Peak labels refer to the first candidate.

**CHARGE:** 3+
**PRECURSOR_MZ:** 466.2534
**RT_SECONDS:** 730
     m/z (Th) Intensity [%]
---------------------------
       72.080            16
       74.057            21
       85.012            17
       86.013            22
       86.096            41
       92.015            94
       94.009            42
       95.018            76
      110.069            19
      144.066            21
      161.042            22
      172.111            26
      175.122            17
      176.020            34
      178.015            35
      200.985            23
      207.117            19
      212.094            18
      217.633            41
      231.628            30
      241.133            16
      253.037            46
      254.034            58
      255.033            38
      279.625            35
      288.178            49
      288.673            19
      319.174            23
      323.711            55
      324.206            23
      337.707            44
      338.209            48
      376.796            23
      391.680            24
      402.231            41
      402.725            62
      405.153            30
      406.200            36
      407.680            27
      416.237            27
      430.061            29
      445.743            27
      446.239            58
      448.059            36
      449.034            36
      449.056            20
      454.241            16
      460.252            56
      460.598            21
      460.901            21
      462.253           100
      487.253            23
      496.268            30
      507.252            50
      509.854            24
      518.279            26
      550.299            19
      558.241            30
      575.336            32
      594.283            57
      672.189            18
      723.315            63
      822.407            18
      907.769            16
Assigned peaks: 175.122 [y1], 319.174 [y3], 406.200 [y4], 507.252 [y5], 594.283 [y6], 723.315 [y7], 822.407 [y8], 462.253 [b4], 231.628 [b4^2], 575.336 [b5], 288.178 [b5^2], 337.707 [b6^2], 402.231 [b7^2], 445.743 [b8^2], 496.268 [b9^2], 460.252 [parent-H2O^3], 72.080 [Imm-V], 86.096 [Imm-L/I], 110.069 [Imm-H]
Assignment: ARPHLVESTSGSR, probability 90%
Mods: none | Backbone bonds with an ion: 8 of 12 | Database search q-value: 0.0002 | Measured neutral mass: 1395.738 Da | Order taken from the database: A1-H4, G11-S12

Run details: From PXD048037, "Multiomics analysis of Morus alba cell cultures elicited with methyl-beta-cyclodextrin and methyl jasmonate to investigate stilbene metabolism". Organism of origin: Morus alba. The sample: material: suspension culture cells; extract: total protein, phenol extraction, tryptic digest; time: 72 h. The protease used was trypsin. Fragmentation by CID; spectra measured on 6550 iFunnel Q-TOF LC/MS.